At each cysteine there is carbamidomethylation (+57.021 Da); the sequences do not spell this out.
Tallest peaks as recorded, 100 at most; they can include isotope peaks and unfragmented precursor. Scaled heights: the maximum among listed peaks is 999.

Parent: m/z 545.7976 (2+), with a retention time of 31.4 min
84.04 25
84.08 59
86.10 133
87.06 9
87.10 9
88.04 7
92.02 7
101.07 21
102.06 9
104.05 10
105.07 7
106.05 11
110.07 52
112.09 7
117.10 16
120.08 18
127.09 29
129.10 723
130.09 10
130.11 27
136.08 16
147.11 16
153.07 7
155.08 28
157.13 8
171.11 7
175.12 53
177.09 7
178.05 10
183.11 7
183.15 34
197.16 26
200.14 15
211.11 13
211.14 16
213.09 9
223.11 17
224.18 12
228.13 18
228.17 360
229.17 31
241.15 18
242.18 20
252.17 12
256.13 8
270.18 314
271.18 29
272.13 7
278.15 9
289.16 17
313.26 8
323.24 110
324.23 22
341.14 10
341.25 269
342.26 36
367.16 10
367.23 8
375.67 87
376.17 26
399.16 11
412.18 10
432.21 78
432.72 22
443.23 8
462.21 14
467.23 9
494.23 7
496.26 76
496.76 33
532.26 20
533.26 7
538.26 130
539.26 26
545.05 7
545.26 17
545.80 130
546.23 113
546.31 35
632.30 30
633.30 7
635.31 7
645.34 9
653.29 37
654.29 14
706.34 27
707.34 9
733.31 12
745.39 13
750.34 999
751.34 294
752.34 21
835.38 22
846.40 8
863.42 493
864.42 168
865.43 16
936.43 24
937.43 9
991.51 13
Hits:
* VKLPDAYER	high, 99%
PTMs: none
Formula: C49H79N13O15
Monoisotopic mass: 1089.5819 Da
Mass error: -1.1 ppm
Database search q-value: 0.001
Species: Homo sapiens
Precursor neutral mass: 1089.581 Da
Termini: one end was not made by the enzyme
Order not fixed by the main ion series: Y7-E8
Matched peaks:
84.04  Imm-E-H2O
84.08  Imm-K-NH3
86.10  Imm-L/I
87.10  Imm-L/I 13C
88.04  Imm-D
102.06  Imm-E
112.09  Imm-R-NH3
136.08  Imm-Y
175.12  y1
211.14  b2-NH3
213.09  internal PD
228.17  b2
229.17  b2 13C
242.18  internal KL
313.26  a3
323.24  b3-H2O
324.23  b3-NH3
341.25  b3
342.26  b3 13C
367.16  y6-NH3++
375.67  y6++
376.17  y6++ 13C
432.21  y7++
432.72  y7++ 13C
467.23  y3
496.26  y8++
496.76  y8++ 13C
538.26  y4
539.26  y4 13C
545.80  p++
653.29  y5
654.29  y5 13C
733.31  y6-NH3
750.34  y6
751.34  y6 13C
752.34  y6 13C2
846.40  y7-NH3
863.42  y7
864.42  y7 13C
865.43  y7 13C2
991.51  y8

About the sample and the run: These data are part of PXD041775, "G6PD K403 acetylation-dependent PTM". The analysed material came from Homo sapiens. Sample details: strain: HEK293T; material: immunoprecipitated Flag-tagged G6PD (gel band); extract: anti-Flag immunoprecipitation, in-gel tryptic digest. The proteins had been digested by trypsin. Precursors were fragmented using HCD; instrument: Q Exactive.